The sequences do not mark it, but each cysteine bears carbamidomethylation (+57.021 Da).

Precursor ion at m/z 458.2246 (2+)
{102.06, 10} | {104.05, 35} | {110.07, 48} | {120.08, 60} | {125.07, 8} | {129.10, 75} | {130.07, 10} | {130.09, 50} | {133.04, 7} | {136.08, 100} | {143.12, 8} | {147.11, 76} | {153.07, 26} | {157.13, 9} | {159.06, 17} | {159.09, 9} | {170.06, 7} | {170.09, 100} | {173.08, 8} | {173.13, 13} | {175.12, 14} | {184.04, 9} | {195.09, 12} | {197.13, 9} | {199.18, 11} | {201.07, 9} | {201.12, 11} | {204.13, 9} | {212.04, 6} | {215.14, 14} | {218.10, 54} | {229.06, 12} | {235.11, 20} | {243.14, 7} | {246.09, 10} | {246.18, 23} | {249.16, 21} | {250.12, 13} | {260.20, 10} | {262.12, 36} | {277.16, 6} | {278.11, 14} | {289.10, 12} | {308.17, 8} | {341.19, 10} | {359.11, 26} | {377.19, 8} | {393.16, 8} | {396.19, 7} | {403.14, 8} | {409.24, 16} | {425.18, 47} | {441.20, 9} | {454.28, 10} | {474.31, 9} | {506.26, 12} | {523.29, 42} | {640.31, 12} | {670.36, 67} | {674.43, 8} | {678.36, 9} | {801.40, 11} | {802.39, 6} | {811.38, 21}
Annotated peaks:
m/z 147.11: y1+
m/z 246.18: y2+
m/z 409.24: y3+
m/z 523.29: y4+
m/z 670.36: y5+
m/z 801.40: y6+
m/z 246.09: b2+
m/z 393.16: b3+
m/z 129.10: y1-H2O+
m/z 130.09: y1-NH3+
m/z 506.26: y4-NH3+
m/z 229.06: b2-NH3+
m/z 218.10: a2+
m/z 250.12: NY-CO internal
m/z 262.12: FN internal
m/z 278.11: NY internal
m/z 425.18: FNY internal
m/z 104.05: imm(M)
m/z 120.08: imm(F)
m/z 136.08: imm(Y)
Leading candidate: NMFNYVK
Est. probability: 99%
Elemental formula: C42H62N10O11S
Calculated monoisotopic mass: 914.4320 Da
Error: +2.9 ppm
Neutral mass: 914.435 Da
Residues the ladder does not order: none

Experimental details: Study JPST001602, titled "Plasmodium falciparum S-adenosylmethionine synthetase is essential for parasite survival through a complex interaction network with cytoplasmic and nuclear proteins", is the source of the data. Recorded for this sample: organism: Plasmodium falciparum; strain: NF54; extract: streptavidin pull-down of biotinylated proteins; method: nanoLC-MS/MS Orbitrap Exploris 480 DDA positive mode. The sample was digested using trypsin. Spectra were acquired by HCD fragmentation.